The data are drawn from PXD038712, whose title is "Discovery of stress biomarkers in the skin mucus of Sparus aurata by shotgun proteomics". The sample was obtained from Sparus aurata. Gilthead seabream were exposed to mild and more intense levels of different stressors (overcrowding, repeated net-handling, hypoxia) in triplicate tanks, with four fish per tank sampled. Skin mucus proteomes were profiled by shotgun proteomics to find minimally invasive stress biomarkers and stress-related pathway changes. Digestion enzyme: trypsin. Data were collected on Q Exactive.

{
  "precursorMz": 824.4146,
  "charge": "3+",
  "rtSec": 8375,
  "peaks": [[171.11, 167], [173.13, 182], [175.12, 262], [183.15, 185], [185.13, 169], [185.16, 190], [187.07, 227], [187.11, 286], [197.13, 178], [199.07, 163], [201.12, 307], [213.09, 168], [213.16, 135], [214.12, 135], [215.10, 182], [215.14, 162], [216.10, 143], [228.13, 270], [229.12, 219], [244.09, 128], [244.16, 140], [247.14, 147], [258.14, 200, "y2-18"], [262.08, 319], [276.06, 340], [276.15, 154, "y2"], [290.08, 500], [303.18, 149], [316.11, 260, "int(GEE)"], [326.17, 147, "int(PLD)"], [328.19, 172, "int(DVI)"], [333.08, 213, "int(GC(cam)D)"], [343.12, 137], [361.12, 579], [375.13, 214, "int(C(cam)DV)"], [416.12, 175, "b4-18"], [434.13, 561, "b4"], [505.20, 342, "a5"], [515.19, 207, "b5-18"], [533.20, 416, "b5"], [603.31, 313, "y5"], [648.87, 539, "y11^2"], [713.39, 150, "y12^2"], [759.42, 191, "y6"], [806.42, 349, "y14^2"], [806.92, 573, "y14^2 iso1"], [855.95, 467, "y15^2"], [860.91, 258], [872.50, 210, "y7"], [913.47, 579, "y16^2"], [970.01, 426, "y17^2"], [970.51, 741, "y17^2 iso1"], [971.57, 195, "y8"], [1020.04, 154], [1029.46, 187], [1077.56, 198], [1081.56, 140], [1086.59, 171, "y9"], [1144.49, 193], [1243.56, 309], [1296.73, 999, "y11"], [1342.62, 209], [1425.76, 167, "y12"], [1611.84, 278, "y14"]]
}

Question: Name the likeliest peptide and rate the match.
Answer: TGC(cam)DVIDVGEEPLDVLRPMVEK
Assignment confidence: 90%

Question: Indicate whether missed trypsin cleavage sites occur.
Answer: No missed sites.